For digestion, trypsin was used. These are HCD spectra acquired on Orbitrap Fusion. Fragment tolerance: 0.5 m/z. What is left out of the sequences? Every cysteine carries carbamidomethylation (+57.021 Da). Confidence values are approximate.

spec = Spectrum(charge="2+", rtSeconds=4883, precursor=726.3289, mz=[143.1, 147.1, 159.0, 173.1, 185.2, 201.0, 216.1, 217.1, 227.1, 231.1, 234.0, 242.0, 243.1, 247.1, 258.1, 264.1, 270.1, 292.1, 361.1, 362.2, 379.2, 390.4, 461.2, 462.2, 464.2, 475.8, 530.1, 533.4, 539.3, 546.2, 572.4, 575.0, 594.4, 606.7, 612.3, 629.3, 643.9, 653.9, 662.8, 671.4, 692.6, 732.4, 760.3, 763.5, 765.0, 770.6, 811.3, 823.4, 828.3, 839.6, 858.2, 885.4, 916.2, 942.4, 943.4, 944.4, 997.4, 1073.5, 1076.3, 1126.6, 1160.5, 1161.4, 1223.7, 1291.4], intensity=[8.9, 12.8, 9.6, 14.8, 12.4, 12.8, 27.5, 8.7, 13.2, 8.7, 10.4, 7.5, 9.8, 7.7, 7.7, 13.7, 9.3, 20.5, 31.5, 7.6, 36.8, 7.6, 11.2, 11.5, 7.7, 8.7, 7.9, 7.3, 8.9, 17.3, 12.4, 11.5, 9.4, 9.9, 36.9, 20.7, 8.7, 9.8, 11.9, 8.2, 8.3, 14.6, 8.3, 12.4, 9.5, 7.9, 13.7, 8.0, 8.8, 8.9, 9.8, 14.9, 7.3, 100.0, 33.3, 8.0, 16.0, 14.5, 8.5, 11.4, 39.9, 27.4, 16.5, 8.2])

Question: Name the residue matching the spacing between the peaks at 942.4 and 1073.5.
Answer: Gap 131.1: methionine (M), residue mass 131.0.

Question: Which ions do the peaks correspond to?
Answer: y7 (942.4), y9 (1160.5), b3 (379.2), y7 isotope (943.4), b3-H2O (361.1), y9 isotope (1161.4), b2 (292.1), y4 (546.2), y5 (732.4), y8 (1073.5), a2 (264.1), y2-H2O (243.1), imm. W (159.0), y6-NH3 (828.3), y10 (1291.4), y3 (390.4), b3-H2O isotope (362.2)

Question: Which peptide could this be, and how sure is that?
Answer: CMSMPLWREEI
Posterior probability: 99%
Runners-up: none

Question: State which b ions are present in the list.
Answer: b2 and b3.

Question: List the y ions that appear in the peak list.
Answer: y3, y4, y5, y7, y8, y9 and y10.